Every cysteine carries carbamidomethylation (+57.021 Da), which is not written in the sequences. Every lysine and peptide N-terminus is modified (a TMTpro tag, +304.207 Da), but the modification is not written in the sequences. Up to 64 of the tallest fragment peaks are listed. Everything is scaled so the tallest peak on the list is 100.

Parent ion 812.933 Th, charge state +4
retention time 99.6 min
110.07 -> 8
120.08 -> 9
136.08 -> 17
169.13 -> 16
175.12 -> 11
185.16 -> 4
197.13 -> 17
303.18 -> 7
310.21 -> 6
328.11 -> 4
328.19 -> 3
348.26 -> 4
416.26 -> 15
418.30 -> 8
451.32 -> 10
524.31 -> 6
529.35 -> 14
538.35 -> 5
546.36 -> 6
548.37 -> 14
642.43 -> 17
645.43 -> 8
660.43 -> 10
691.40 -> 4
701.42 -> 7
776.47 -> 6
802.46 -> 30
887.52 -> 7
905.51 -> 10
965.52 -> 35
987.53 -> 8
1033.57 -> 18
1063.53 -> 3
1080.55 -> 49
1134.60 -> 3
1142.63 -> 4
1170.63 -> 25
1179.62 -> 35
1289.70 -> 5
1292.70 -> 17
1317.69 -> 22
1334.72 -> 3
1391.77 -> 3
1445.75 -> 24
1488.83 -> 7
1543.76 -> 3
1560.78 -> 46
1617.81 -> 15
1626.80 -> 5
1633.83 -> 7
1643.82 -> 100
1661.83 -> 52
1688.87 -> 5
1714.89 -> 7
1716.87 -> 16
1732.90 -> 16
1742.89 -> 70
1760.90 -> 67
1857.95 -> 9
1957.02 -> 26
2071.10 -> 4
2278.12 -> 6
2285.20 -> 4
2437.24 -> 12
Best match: IQVMEQHFQDTVPVIVDYCLLLQR
Confidence: very high
Formula: C140[13C]7H235N35[15N]2O41S2
Monoisotopic mass: 3247.7058 Da
Cleavages seen: 23 of 23
Order taken from the database: none
Ion assignments:
m/z 110.07: H immonium
m/z 120.08: F immonium
m/z 136.08: Y immonium
m/z 169.13: int(VP-CO)
m/z 175.12: y1
m/z 197.13: int(VP)
m/z 303.18: y2
m/z 310.21: int(PVI)
m/z 328.19: int(IVD)
m/z 416.26: y3
m/z 418.30: b1
m/z 524.31: int(PVIVD)
m/z 529.35: y4
m/z 546.36: b2
m/z 642.43: y5
m/z 645.43: b3
m/z 776.47: b4
m/z 802.46: y6
m/z 905.51: b5
m/z 965.52: y7
m/z 1033.57: b6
m/z 1063.53: y8-NH3
m/z 1080.55: y8
m/z 1142.63: a7
m/z 1170.63: b7
m/z 1179.62: y9
m/z 1289.70: a8
m/z 1292.70: y10
m/z 1317.69: b8
m/z 1391.77: y11
m/z 1445.75: b9
m/z 1488.83: y12
m/z 1543.76: b10-NH3
m/z 1560.78: b10
m/z 1633.83: a11
m/z 1643.82: b11-H2O
m/z 1661.83: b11
m/z 1732.90: a12
m/z 1742.89: b12-H2O
m/z 1760.90: b12
m/z 1857.95: b13
m/z 1957.02: b14

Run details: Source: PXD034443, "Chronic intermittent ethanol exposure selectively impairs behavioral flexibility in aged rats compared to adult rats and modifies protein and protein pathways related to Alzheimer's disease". This sample is of Rattus norvegicus origin. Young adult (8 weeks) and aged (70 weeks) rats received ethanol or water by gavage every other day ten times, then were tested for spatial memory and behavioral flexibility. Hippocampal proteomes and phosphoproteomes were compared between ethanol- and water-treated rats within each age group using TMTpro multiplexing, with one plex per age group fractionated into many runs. Conditions of this sample: material: hippocampus; time: aged (70 weeks old at start); tmt mix: ethanol gavage and water gavage rats; fraction: 8. Peptides were produced with trypsin as the protease. Mass spectrometer used: Q Exactive HF.